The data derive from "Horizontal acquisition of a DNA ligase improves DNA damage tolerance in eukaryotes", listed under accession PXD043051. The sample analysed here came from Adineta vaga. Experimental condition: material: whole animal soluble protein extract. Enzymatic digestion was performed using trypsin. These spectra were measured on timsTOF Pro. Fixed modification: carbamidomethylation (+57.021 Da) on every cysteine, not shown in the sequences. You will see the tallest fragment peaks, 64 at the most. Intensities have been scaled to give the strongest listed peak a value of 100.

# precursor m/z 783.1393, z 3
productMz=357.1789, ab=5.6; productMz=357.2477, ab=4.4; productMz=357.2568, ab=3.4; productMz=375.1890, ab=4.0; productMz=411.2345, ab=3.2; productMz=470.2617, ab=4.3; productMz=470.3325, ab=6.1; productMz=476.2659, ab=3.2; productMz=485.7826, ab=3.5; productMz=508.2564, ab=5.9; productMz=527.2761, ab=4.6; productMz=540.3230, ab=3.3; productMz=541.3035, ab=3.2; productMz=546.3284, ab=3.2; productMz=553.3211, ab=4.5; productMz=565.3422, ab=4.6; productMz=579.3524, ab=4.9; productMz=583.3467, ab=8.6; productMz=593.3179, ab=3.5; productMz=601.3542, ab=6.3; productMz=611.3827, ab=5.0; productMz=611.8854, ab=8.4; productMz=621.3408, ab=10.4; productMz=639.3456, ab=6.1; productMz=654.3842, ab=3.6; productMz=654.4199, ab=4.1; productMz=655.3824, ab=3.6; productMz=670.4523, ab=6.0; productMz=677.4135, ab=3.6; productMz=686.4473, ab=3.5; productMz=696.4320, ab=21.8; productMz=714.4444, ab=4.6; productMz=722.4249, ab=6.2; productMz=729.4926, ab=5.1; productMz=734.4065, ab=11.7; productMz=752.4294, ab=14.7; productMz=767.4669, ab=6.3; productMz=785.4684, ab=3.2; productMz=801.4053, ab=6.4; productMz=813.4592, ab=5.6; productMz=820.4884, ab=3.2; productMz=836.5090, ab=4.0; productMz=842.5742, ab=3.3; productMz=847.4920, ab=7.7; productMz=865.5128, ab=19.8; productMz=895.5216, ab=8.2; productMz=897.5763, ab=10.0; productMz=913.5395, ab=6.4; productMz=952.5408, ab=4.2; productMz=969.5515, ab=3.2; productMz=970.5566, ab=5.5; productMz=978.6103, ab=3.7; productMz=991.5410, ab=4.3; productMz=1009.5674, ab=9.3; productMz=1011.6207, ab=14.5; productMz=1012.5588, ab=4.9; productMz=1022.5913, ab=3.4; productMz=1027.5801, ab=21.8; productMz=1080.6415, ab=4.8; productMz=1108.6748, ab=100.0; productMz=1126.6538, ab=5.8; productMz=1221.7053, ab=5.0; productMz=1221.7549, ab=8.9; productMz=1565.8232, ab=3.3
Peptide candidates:
#1 LLSSVTIAQGGVLPNINSLLLPK	99%
Chemical formula: C107H187N27O31
Precursor mass error: +3.2 ppm
Matched intensity: 62%
Bonds covered: 13 of 22
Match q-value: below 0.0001
Stretches of unproven order: L1-T6, I16-N17, S18-L19, L21-K23
Matched peaks: 1108.67: y10; 1027.58: b11; 696.43: b7-H2O; 865.51: y17-NH3^2+; 1011.62: y9; 897.58: y8; 1009.57: b11-H2O; 1221.75: y11; 583.35: b6-H2O; 895.52: b9-H2O; 913.54: b9; 767.47: b8-H2O; 601.35: b6; 470.33: y4; 639.35: internal PNINSL; 670.45: y6; 1126.65: b12; 970.56: b10; 611.38: y11^2+; 1221.71: b13-H2O; 714.44: b7; 357.25: y3; 952.54: b10-H2O; 375.19: internal SSVT; 686.45: a7; 546.33: y10-NH3^2+; 785.47: b8